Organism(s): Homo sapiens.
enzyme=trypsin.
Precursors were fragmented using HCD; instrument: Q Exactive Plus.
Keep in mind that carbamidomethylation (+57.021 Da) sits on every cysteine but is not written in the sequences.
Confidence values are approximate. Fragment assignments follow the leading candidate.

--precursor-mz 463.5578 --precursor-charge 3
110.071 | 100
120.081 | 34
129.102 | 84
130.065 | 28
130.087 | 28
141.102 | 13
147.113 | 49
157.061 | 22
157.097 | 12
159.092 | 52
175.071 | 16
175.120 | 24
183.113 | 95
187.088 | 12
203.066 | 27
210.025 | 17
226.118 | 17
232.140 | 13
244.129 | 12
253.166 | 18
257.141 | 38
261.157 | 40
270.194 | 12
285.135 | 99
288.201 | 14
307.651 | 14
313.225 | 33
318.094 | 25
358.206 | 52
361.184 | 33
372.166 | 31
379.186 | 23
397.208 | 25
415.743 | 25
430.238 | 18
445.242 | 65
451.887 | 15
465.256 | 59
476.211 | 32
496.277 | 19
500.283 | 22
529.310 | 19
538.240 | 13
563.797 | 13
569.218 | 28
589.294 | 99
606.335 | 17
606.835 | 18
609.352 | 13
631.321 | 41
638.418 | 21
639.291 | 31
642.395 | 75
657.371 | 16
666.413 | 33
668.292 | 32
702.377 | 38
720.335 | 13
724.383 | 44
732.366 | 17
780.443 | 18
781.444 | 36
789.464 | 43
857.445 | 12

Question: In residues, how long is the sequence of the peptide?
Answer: It contains 12 residues.

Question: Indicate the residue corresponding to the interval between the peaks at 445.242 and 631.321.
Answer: The spacing comes out at 186.079. That corresponds to tryptophan (W), residue mass 186.079.

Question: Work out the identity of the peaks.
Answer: 147.113 y1 | 261.157 y2 | 358.206 y3 | 445.242 y4 | 631.321 y5 | 732.366 y6 | 285.135 b2 | 372.166 b3 | 129.102 y1-H2O | 130.087 y1-NH3 | 244.129 y2-NH3 | 307.651 y5-NH3^2 | 538.240 b5-H2O | 639.291 b6-H2O | 257.141 a2 | 476.211 internal STTW | 110.071 imm. H | 120.081 imm. F | 159.092 imm. W

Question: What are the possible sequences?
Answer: FHSPSTTWSPNK
Assignment confidence: very high

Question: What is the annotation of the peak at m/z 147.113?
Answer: What appears at m/z 147.113 is y1, namely the last residue (K), charge 1+.